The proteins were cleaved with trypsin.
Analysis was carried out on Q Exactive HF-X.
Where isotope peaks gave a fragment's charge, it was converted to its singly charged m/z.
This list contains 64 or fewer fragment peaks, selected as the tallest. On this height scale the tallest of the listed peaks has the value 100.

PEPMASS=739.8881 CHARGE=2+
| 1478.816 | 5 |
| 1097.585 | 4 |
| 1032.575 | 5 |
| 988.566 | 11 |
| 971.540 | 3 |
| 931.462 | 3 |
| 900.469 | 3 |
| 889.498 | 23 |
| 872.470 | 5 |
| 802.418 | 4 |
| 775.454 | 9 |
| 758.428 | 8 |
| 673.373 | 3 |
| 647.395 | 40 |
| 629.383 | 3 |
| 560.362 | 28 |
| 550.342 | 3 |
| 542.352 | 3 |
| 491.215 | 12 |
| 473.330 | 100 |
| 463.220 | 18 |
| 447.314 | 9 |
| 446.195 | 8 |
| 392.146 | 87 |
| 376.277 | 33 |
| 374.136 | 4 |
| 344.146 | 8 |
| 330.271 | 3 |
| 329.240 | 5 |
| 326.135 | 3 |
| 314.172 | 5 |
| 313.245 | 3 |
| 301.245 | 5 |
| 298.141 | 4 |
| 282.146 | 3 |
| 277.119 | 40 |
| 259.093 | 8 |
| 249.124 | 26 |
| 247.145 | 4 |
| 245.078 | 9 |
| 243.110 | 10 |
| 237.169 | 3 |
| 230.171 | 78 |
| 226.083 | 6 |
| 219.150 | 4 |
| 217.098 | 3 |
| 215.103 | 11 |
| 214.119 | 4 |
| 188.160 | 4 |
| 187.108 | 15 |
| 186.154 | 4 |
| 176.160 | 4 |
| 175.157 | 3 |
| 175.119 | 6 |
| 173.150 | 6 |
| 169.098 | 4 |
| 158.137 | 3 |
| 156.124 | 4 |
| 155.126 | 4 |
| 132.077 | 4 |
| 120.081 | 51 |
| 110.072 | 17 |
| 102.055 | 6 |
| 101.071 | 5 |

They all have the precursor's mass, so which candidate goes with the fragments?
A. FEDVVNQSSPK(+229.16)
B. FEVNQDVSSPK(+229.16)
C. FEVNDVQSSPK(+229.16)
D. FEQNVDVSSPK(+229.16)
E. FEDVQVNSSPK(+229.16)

FEDVVNQSSPK(+229.16), option A. Per candidate, the matched b and y ions number 10 for A, 5 for B, 6 for C, 5 for D and 8 for E.

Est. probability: 0.99
What each peak is:
101.071 Q immonium
102.055 E immonium
120.081 F immonium
187.108 internal DV-CO
214.119 internal VN
215.103 internal DV
230.171 intact tag
243.110 internal NQ
245.078 internal ED
249.124 a2
277.119 b2
314.172 internal DVV
326.135 internal EDV-H2O
344.146 internal EDV
374.136 b3-H2O
376.277 y1
392.146 b3
463.220 a4
473.330 y2
491.215 b4
542.352 y3-H2O
560.362 y3
629.383 y4-H2O
647.395 y4
758.428 y5-NH3
775.454 y5
872.470 y6-NH3
889.498 y6
971.540 y7-NH3
988.566 y7